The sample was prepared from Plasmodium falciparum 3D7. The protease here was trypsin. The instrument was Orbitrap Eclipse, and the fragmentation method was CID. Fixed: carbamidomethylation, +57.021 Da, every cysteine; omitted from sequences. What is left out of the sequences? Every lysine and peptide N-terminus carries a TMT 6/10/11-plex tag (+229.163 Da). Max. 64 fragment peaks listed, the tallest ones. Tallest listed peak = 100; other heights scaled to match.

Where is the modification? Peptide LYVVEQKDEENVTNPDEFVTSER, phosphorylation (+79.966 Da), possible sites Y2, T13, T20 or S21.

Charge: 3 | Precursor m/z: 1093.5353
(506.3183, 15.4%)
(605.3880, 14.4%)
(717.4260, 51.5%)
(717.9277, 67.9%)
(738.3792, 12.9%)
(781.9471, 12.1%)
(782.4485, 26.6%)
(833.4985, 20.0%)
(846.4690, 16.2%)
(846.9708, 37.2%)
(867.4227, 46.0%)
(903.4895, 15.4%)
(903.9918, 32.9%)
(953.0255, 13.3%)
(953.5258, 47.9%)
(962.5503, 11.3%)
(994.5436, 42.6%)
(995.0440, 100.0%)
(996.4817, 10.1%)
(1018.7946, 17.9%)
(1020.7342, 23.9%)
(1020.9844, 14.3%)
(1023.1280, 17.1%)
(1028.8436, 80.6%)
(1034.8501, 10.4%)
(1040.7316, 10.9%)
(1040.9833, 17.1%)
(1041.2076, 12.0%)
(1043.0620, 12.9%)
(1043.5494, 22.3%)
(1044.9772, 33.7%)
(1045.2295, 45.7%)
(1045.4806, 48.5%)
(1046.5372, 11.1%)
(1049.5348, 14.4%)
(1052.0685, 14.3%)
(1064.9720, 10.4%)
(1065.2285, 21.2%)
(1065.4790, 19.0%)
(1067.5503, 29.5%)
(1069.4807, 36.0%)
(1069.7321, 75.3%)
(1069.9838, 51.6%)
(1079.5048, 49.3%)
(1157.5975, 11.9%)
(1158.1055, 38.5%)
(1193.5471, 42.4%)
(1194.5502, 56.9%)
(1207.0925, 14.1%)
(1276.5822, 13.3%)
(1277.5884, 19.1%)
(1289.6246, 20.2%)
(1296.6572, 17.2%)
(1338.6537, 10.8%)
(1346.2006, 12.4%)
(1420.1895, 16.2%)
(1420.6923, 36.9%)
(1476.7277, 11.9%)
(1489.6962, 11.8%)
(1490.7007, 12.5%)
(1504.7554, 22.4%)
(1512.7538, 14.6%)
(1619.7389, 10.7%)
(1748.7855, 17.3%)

With the modification at T13, the peptide reads LYVVEQKDEENVT[+79.9663]NPDEFVTSER. Placement on T13 fits y7 at 867.4227, y9 at 1079.5048 and y10 at 1193.5471; placement on T20 does not. A fit to y7 at 867.4227, y9 at 1079.5048 and y10 at 1193.5471 is obtained with T13 and not with S21. Take b8 2+ at 717.4260, b5 at 833.4985 and b10 2+ at 846.4690: this evidence fits T13 and not Y2.

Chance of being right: 0.99
Identified fragments: 506.3183 b2, 605.3880 b3, 717.4260 b8 2+, 717.9277 b8 2+ M+1, 738.3792 y6, 781.9471 b9 2+, 833.4985 b5, 846.4690 b10 2+, 867.4227 y7, 903.4895 b11 2+, 903.9918 b11 2+ M+1, 953.0255 b12 2+, 994.5436 b13-H3PO4 2+, 995.0440 b13-H3PO4 2+ M+1, 1079.5048 y9, 1157.5975 b16-H3PO4 2+, 1193.5471 y10, 1194.5502 y10 M+1, 1276.5822 y11-H3PO4, 1277.5884 y11-H3PO4 M+1, 1489.6962 y13-H3PO4, 1490.7007 y13-H3PO4 M+1